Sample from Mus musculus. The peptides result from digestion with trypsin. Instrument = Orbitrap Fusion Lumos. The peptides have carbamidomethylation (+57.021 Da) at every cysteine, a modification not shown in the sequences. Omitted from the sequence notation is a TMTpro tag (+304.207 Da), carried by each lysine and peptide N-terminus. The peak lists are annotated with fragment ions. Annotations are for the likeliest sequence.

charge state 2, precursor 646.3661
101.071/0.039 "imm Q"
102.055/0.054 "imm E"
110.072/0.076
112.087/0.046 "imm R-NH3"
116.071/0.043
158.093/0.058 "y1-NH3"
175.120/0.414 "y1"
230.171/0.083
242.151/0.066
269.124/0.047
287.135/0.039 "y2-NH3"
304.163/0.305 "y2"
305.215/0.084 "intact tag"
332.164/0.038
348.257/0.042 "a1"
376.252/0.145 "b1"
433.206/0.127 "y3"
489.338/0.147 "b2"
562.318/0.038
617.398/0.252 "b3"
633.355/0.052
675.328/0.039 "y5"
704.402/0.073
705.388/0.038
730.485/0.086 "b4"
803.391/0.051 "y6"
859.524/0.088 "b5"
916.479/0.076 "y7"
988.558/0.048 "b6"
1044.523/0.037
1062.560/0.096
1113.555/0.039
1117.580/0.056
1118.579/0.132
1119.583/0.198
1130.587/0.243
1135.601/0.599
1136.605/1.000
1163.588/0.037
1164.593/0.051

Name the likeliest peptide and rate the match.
{"ALQLEEER": "secure"}

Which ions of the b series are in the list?
b1, b2, b3, b4, b5 and b6.

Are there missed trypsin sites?
None.

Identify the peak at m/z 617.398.
m/z 617.398 represents b3, namely the first 3 residues (ALQ), charge 1+.

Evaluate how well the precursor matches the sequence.
Compared with the calculated m/z (646.3625), the error amounts to +5.6 ppm.